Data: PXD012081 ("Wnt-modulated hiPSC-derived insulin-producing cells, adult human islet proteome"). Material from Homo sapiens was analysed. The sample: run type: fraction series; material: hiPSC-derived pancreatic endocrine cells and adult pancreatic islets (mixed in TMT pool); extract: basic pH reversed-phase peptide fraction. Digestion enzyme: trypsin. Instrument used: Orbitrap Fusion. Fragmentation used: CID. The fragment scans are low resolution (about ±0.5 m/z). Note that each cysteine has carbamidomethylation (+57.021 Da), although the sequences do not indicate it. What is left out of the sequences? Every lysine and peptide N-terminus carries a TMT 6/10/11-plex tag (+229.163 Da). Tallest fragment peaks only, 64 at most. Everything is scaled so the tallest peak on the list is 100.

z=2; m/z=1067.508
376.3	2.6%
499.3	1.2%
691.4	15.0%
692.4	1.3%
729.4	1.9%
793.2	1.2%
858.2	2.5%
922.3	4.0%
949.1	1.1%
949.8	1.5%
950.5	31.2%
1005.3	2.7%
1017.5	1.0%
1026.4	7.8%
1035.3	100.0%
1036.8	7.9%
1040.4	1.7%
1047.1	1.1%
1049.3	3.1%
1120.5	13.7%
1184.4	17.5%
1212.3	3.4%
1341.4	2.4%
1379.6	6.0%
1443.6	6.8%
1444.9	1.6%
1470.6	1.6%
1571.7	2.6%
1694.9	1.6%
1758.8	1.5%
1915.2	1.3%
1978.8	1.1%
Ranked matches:
1. SM[+15.9949]VTEEFN[+0.9840]GSDWEK (high)
Formula: C87[13C]8H142N18[15N]2O33S | Calculated mass: 2132.9978 Da | Share of listed intensity explained: 35% | Precursor neutral mass: 2133.001 Da
Assigned peaks:
| m/z | ion |
|---|---|
| 376.3 | y1 |
| 691.4 | y3 |
| 950.5 | y6 |
| 1341.4 | y9 |
| 1470.6 | y10 |
| 1571.7 | y11 |
| 922.3 | b6 |
| 1184.4 | b8 |
| 1443.6 | b11 |
| 1758.8 | b13 |
| 692.4 | y3 13C |